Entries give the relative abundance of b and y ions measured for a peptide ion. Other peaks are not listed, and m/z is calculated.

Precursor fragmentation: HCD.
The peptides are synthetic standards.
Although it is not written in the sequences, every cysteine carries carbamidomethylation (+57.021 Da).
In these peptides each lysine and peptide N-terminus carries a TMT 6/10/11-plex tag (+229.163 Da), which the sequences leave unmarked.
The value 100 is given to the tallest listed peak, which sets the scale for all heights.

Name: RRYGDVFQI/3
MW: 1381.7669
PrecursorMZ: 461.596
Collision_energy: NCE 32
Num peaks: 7
132.10 12 y1
260.16 1 y2
381.73 1 b4^2+
439.25 100 b5^2+
488.78 40 b6^2+
562.31 62 b7^2+
626.34 35 b8^2+

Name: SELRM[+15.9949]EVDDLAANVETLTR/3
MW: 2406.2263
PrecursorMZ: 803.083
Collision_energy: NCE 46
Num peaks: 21
175.12 94 y1
195.13 3 y3^2+
276.17 19 y2
317.20 33 b1
358.22 22 b4^2+
389.25 15 y3
446.24 100 b2
490.30 43 y4
559.33 47 b3
619.34 14 y5
660.82 17 b9^2+
717.36 8 b10^2+
718.41 14 y6
752.88 7 b11^2+
832.45 14 y7
903.49 17 y8
974.53 19 y9
1087.61 26 y10
1202.64 15 y11
1317.66 6 y12
1545.78 4 y14

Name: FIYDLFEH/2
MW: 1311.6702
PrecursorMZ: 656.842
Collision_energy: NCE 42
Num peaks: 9
156.08 68 y1
285.12 7 y2
377.24 30 b1
432.19 2 y3
490.32 21 b2
653.39 10 b3
768.41 100 b4
881.50 20 b5
1028.57 4 b6

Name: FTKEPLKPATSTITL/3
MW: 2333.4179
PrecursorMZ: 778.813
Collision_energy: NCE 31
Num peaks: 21
132.10 13 y1
233.15 97 y2
346.23 6 y3
377.24 10 b1
418.28 10 b3^2+
478.29 3 b2
482.80 74 b4^2+
531.32 3 b5^2+
587.87 16 b6^2+
766.49 100 b7^2+
803.45 13 y8
850.54 10 b9^2+
901.06 10 b10^2+
944.58 16 b11^2+
964.59 10 b4
979.60 6 y14^2+
995.10 55 b12^2+
1051.65 35 b13^2+
1102.17 6 b14^2+
1160.71 3 y9
1370.85 6 y11

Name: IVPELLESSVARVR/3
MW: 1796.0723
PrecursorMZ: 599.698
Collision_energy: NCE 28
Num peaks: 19
175.12 52 y1
274.19 9 y2
300.70 5 y5^2+
343.25 17 b1
344.22 6 y6^2+
387.73 100 y7^2+
430.29 4 y3
442.32 21 b2
452.25 8 y8^2+
501.33 10 y4
508.80 9 y9^2+
565.34 62 y10^2+
668.42 42 b4
678.39 27 y12^2+
687.43 6 y6
727.92 20 y13^2+
781.50 34 b5
811.99 36 b13^2+
894.59 10 b6